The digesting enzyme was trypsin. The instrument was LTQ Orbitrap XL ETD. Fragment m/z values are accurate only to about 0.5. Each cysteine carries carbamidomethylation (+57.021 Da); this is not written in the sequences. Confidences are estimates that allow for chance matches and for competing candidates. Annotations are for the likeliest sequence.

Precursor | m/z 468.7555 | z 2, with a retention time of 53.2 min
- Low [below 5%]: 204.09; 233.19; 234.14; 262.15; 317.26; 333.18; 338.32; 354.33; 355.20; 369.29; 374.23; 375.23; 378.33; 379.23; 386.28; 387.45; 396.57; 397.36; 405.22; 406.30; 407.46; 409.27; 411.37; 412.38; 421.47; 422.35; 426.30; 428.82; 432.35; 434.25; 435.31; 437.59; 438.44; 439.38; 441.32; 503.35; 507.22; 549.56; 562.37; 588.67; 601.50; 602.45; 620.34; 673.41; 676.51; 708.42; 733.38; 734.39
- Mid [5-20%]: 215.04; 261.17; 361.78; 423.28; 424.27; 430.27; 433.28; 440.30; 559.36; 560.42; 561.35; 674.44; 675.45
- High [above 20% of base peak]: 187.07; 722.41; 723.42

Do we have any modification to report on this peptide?
No, none.

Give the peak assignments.
187.07 a2 or y2-NH3; 204.09 y2; 215.04 b2; 317.26 y3; 430.27 y4; 507.22 b4; 559.36 y5; 620.34 b5; 722.41 y6; 723.42 y6 isotope; 733.38 b6; 734.39 b6 isotope

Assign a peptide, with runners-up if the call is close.
DVYELIGK
Assignment confidence: 99%

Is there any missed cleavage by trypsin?
No.

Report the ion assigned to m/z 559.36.
For m/z 559.36, the assignment is y5: the last 5 residues (ELIGK), charge 1+.